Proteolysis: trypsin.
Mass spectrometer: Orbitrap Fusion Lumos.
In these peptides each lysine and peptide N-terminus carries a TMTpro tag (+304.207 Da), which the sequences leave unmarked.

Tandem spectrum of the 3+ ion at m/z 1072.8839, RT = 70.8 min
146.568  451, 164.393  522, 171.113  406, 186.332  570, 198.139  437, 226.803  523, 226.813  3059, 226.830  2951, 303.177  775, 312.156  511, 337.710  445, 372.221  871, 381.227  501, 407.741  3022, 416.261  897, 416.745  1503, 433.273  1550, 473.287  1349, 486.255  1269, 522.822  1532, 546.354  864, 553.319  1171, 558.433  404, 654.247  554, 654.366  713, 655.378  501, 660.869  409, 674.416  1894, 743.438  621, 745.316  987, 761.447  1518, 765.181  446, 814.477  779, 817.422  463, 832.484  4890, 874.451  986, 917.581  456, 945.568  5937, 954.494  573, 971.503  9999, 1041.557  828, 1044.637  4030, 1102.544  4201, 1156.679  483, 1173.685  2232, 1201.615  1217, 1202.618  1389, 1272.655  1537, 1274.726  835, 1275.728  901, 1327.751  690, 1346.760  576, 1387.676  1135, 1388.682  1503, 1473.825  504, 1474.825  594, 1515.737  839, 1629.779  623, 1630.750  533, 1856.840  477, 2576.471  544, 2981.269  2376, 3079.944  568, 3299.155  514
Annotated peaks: 303.177 y2 | 416.261 y3 | 553.319 y4 | 654.366 y5 | 874.451 y7 | 971.503 y8 | 486.255 y8(2+) | 1102.544 y9 | 1201.615 y10 | 1272.655 y11 | 1387.676 y12 | 1515.737 y13 | 1629.779 y14 | 433.273 b1 | 546.354 b2 | 674.416 b3 | 761.447 b4 | 832.484 b5 | 945.568 b6 | 1044.637 b7 | 1173.685 b8 | 1274.726 b9 | 1473.825 b11 | 743.438 b4-H2O | 814.477 b5-H2O | 1327.751 b10-H2O | 171.113 int(AV) | 1202.618 y10 iso1 | 1275.728 b9 iso1 | 1388.682 y12 iso1 | 1474.825 b11 iso1
Match: QLQSALVETAQNNQDAVMPGYTHLQR
Assignment confidence: 0.99
Elemental formula: C131[13C]7H223N39[15N]2O45S; Calculated monoisotopic mass: 3215.6318 Da; Intensity explained: 65%; Cleavages seen: 22 of 25; Measured neutral mass: 3215.630 Da; Residues whose order the peaks leave open: A10-Q11, G20-Y21, Q25-R26